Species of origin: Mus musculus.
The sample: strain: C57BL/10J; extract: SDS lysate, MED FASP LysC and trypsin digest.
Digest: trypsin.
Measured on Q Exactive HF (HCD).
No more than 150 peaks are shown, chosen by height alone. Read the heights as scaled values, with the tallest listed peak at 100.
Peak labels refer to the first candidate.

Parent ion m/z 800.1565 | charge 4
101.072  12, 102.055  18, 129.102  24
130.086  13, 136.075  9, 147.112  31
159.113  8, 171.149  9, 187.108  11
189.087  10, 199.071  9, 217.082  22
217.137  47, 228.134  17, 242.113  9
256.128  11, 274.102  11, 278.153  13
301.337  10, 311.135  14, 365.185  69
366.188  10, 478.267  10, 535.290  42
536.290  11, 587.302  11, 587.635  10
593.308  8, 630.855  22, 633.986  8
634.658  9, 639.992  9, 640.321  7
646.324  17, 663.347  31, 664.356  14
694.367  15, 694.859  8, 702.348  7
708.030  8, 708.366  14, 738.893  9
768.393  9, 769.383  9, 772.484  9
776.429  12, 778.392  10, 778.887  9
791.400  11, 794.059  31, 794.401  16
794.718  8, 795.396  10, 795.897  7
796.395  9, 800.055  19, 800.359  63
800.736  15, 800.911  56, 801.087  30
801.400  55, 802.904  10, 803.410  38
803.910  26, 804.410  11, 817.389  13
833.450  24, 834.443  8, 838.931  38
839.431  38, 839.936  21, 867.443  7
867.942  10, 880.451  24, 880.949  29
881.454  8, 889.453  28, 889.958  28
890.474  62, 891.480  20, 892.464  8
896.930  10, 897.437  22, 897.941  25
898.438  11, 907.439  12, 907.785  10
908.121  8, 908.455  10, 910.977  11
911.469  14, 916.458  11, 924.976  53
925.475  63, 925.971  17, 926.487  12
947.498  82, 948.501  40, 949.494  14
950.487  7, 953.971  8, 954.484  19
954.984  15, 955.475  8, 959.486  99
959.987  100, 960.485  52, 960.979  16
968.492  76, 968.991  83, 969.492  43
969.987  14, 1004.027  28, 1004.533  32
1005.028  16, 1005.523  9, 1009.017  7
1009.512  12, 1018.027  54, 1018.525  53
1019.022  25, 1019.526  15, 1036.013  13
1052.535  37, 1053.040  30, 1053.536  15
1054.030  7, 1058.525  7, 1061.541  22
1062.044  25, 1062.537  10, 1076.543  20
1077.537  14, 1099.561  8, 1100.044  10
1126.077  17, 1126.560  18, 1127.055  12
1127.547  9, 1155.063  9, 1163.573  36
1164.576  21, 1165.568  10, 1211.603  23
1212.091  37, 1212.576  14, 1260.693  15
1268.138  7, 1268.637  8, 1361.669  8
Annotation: b17-H2O^2+ M+1 (959.987); b17-H2O^2+ (959.486); b17^2+ M+1 (968.991); y10 (947.498); b17^2+ (968.492); y3 (365.185); b16^2+ M+1 (925.475); y9 (890.474); b18^2+ (1018.027); b18^2+ M+1 (1018.525); b16^2+ (924.976); b17-H2O^2+ M+2 (960.485); b17^2+ M+2 (969.492); y5 (535.290); y10 M+1 (948.501); b13^2+ (803.410); b14^2+ (838.931); b14^2+ M+1 (839.431); b19-H2O^2+ (1052.535); y12 (1163.573); y1 (147.112); y6 (663.347); b19-H2O^2+ M+1 (1053.040); b15-NH3^2+ (880.949); b15^2+ (889.453); b15^2+ M+1 (889.958); b13^2+ M+1 (803.910); b18^2+ M+2 (1019.022); b19^2+ M+1 (1062.044); y8 (833.450); y1-H2O (129.102); b15-H2O^2+ (880.451); b23^2+ (1211.603); b19^2+ (1061.541); internal-SE (217.082); y12 M+1 (1164.576); b14^2+ M+2 (839.936); y9 M+1 (891.480); y11 (1076.543); E immonium (102.055); y6-NH3 (646.324); b16^2+ M+2 (925.971); internal-GGL (228.134); b17-H2O^2+ M+3 (960.979); b19-H2O^2+ M+2 (1053.536); b18^2+ M+3 (1019.526); b19^3+ M+1 (708.366); y11 M+1 (1077.537); b17^2+ M+3 (969.987); y6 M+1 (664.356); y1-NH3 (130.086); y2 (278.153); Q immonium (101.072); b18-NH3^2+ (1009.512); y7 (776.429); y5 M+1 (536.290); b13^2+ M+2 (804.410); b16-NH3^2+ (916.458); internal-SEG (274.102); internal-SV (187.108); y3 M+1 (366.188); internal-SE-CO (189.087); b19^2+ M+2 (1062.537); y4 (478.267); Y immonium (136.075); internal-SE-H2O (199.071); b12^2+ (738.893); internal-SV-CO (159.113); b15-NH3^2+ M+1 (881.454); b19^3+ (708.030); b24^2+ M+1 (1268.637); b15^3+ (593.308); b18-H2O^2+ (1009.017); y11-H2O (1058.525); b24^2+ (1268.138); b19-H2O^2+ M+3 (1054.030)
Candidates:
- TYETIRNRLTVEEATASVSEGGGLQGISMK - 99%
Mods: none
Theoretical neutral mass: 3196.6034 Da
Bond coverage: 18 of 29
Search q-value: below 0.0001
Protein match: Calcium-dependent secretion activator 1 (Cadps, Q80TJ1)
Location: 1316-1345
Organism: Mus musculus
Observed mass: 3196.597 Da
Order not shown by the fragments: T1-E12